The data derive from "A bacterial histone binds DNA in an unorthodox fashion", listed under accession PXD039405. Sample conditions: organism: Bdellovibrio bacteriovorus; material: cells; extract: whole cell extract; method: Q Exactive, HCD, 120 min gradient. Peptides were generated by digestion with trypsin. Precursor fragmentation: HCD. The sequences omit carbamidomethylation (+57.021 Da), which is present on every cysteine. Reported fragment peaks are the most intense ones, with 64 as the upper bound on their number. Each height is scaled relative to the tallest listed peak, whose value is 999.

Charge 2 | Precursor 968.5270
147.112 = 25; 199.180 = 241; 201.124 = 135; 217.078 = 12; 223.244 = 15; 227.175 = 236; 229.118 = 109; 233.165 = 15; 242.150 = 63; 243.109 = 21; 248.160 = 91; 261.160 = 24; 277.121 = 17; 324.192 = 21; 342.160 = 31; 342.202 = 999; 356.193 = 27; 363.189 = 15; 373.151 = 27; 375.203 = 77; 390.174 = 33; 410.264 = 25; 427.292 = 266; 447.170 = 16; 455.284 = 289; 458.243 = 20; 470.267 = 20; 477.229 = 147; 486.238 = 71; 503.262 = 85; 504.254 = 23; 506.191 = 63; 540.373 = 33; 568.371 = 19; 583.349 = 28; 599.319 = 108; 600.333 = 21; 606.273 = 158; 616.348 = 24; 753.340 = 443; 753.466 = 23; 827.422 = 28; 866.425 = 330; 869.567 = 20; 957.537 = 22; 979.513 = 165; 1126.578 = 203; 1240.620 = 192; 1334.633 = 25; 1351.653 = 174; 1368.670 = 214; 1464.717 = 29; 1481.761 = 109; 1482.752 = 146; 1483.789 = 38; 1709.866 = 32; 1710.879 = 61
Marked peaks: [(342.202, "b3"), (753.340, "y6"), (866.425, "y7"), (455.284, "b4"), (427.292, "a4"), (199.180, "a2"), (227.175, "b2"), (1368.670, "y11"), (1126.578, "y9"), (1240.620, "y10"), (1351.653, "y11-NH3"), (979.513, "y8"), (606.273, "y5"), (477.229, "y4"), (1482.752, "y12 13C"), (201.124, "int LD-CO"), (1481.761, "y12"), (229.118, "int LD"), (248.160, "y2"), (503.262, "int IQNF"), (375.203, "int NFI"), (242.150, "int IQ"), (506.191, "int FEND"), (1710.879, "y14 13C"), (390.174, "int QNF"), (540.373, "a5"), (1709.866, "y14"), (1464.717, "y12-NH3"), (356.193, "int IQN"), (147.112, "y1"), (261.160, "int FI"), (957.537, "b8"), (243.109, "int QN"), (324.192, "b3-H2O"), (568.371, "b5"), (277.121, "int FE"), (363.189, "y3"), (233.165, "int FI-CO")]
Peptide: LLDIIQNFIIFENDTK (confidence 99%)
Formula: C90H142N20O27
Calculated monoisotopic mass: 1935.0353 Da
Share of listed intensity explained: 90%
Backbone bonds with an ion: 14 of 15
Neutral mass: 1935.039 Da
Order taken from the database: none